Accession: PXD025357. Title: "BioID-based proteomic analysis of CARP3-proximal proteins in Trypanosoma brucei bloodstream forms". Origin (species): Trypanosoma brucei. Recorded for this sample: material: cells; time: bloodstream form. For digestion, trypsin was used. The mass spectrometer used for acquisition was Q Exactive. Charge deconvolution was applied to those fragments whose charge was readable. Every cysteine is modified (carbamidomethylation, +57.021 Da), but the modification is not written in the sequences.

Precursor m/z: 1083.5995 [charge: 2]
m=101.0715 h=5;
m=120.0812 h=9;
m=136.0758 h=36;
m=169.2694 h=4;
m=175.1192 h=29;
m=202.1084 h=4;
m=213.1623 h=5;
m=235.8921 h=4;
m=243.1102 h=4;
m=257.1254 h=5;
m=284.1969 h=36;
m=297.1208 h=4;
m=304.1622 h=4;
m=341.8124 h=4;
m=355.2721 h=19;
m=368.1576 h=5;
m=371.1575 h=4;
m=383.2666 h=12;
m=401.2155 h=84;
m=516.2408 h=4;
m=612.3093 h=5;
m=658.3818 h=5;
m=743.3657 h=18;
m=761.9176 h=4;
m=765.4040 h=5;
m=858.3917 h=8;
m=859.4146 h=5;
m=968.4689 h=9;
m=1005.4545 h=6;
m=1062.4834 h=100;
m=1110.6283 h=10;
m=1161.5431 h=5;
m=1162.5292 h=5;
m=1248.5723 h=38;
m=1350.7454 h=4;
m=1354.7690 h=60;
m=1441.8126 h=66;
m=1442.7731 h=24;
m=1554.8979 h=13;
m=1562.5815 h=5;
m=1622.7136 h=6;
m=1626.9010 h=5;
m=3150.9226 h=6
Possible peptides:
* VQQNAAISPFPLLELLQER, probability 90%
Formula: C98H160N26O29; Calculated mass: 2165.1845 Da; Precursor error: -0.0 ppm; Protein match: NOT1 (Tb10.70.6450, Q38C90); Residues: 276-294; Taxon: Trypanosoma brucei; Measured neutral mass: 2165.184 Da
Peak identities: 101.0715 is immonium Q, 120.0812 is immonium F, 175.1192 is y1+, 257.1254 is int NAA, 304.1622 is y2+, 612.3093 is b6+, 658.3818 is y5+, 1354.7690 is y11+, 1441.8126 is y12+, 1554.8979 is y13+